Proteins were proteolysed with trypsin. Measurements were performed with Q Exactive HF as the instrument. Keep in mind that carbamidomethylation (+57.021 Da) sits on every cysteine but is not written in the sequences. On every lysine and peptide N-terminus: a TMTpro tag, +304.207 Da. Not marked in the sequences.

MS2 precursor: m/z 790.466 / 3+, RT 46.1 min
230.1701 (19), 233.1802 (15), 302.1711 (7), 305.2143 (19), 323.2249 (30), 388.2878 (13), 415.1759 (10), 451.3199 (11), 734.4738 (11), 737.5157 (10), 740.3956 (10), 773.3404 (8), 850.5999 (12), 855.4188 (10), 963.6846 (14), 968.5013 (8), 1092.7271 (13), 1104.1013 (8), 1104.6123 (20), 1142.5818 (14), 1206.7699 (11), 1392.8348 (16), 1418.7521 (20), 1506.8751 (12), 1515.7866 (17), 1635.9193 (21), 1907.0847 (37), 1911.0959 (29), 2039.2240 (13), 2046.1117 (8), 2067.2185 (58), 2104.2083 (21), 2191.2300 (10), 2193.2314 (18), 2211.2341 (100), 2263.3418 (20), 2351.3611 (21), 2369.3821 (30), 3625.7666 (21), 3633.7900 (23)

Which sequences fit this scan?
KIIENGENEKPVS
Confidence in the match: 99%

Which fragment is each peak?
{"y3": 302.1711, "y4": 734.4738, "b1": 737.5157, "b2": 850.5999, "b3": 963.6846, "b4": 1092.7271, "b5": 1206.7699, "b7": 1392.8348, "b8": 1506.8751, "b9": 1635.9193, "parent": 2369.3821, "cleaved tag": 305.2143}

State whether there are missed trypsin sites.
1 left uncut: after K1.

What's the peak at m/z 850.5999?
That's b2 at m/z 850.5999, in other words the first 2 residues (KI), charge 1+.